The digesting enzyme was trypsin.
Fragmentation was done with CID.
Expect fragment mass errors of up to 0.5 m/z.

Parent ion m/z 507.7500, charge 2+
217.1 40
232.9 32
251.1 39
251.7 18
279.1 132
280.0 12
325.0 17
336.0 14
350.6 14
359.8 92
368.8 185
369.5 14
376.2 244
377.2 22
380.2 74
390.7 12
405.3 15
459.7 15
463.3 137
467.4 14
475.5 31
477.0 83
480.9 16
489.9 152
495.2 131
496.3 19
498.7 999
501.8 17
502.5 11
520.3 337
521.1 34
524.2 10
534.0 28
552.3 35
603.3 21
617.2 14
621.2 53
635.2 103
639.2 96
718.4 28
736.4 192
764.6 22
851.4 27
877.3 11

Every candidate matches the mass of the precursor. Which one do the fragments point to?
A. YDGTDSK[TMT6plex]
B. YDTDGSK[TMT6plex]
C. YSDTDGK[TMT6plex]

Choice B, YDTDGSK[TMT6plex].

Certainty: very high, 99%
Ions assigned:
376.2	y1
463.3	y2
520.3	y3
635.2	y4
736.4	y5
368.8	y5²⁺
851.4	y6
279.1	b2
380.2	b3
495.2	b4
552.3	b5
639.2	b6
718.4	y5-H2O
359.8	y5-H2O²⁺
621.2	b6-H2O
251.1	a2
498.7	precursor-H2O²⁺
377.2	y1 13C
496.3	b4 13C